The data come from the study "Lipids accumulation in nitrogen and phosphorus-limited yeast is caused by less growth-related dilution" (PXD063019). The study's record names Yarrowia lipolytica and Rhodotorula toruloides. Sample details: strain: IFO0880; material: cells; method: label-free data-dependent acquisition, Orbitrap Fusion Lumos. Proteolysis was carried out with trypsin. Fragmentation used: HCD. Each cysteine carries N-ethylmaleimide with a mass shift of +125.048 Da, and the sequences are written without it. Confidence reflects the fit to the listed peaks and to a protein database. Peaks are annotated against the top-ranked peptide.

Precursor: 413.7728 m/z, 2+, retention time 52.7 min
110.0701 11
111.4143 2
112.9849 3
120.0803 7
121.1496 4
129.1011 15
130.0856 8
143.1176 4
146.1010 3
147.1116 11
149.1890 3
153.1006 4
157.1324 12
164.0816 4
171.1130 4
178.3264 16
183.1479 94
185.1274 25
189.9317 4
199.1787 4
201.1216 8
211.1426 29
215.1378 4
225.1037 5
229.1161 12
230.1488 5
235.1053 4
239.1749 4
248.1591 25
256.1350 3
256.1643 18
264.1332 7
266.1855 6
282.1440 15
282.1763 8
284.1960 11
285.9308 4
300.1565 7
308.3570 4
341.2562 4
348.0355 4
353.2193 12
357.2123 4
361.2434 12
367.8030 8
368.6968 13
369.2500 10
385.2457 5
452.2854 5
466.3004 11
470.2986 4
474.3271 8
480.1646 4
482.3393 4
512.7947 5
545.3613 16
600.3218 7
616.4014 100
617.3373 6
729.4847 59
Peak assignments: y1 (147.1116); y2 (248.1591); y3 (361.2434); y4 (474.3271); y5 (545.3613); y6 (616.4014); y7 (729.4847); b2 (211.1426); b3 (282.1763); b4 (353.2193); b5 (466.3004); y1-H2O (129.1011); y1-NH3 (130.0856); y2-H2O (230.1488); a2 (183.1479); int. LA-CO (157.1324); int. LA (185.1274); int. LT (215.1378); int. LAA (256.1643); int. LAAL (369.2500)
Hits:
  PLAALLTK [99%]
Elemental formula: C39H71N9O10 | Monoisotopic mass: 825.5324 Da | Cleavages seen: 7 of 7